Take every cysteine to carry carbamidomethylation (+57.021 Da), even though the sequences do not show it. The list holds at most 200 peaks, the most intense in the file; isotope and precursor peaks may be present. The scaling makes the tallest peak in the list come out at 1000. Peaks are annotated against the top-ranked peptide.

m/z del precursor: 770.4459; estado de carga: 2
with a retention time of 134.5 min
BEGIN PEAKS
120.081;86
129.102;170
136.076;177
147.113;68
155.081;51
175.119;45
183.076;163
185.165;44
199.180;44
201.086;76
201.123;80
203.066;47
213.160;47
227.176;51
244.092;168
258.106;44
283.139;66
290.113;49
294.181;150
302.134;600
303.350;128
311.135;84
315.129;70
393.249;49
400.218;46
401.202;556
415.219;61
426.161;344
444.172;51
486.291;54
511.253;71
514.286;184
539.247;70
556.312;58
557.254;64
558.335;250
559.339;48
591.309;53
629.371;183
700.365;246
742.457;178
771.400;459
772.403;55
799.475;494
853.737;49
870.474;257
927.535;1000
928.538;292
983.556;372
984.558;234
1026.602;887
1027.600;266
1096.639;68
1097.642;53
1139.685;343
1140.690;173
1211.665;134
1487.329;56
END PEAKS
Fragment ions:
175.119,y1+
558.335,y6+
629.371,y7+
742.457,y8+
799.475,y9+
927.535,y11+
1026.602,y12+
1139.685,y13+
203.066,b2+
302.134,b3+
401.202,b4+
514.286,b5+
486.291,a5+
185.165,int. VI-CO
213.160,int. VI
559.339,y6+ iso1
928.538,y11+ iso1
1027.600,y12+ iso1
1140.690,y13+ iso1
Best match: SDVVIVGAGLAGLAAAR
P(correct): 0.99
PTMs: none; Calculated monoisotopic mass: 1538.8780 Da; Error: -0.5 ppm; Explained intensity: 55%; Bonds covered: 10 of 16; Protein: Succinate dehydrogenase flavoprotein subunit (NAMH_1053, B9L9Z4); Position in protein: 7-23; Neutral mass: 1538.877 Da

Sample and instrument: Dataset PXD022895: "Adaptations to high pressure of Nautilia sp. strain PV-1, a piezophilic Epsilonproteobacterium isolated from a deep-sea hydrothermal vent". Species sampled: Nautilia sp. PV-1. Recorded for this sample: strain: PV-1; material: cells; genome: NZ_CP026530. Cleaved with trypsin. Instrument: Q Exactive HF.